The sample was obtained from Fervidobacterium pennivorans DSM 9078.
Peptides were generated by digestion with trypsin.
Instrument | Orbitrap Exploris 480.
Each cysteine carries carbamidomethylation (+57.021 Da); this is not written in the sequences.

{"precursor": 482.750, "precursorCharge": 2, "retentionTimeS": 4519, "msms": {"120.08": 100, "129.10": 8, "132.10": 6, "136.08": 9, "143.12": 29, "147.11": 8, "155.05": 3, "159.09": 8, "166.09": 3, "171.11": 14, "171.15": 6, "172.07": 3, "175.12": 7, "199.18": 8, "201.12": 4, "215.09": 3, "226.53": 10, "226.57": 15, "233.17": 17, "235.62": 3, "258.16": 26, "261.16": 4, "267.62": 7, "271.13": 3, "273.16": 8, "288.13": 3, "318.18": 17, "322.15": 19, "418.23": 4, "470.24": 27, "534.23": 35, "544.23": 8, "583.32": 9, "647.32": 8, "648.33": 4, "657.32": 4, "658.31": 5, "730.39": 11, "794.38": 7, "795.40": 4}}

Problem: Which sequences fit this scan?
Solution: GLFLPDM[Oxidation]R [99%]

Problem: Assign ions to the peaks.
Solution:
| m/z | ion |
|---|---|
| 175.12 | y1 |
| 322.15 | y2 |
| 534.23 | y4 |
| 267.62 | y4^2 |
| 647.32 | y5 |
| 794.38 | y6 |
| 171.11 | b2 |
| 318.18 | b3 |
| 258.16 | y2-CH4SO |
| 470.24 | y4-CH4SO |
| 235.62 | y4-CH4SO^2 |
| 583.32 | y5-CH4SO |
| 143.12 | a2 |
| 233.17 | internal LF-CO |
| 261.16 | internal LF |
| 120.08 | imm(F) |

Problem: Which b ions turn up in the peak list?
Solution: b2 and b3.

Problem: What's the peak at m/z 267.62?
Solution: The peak at m/z 267.62 is y4^2: the last 4 residues (PDMR), charge 2+.

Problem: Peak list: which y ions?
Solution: y1, y2, y4, y5 and y6.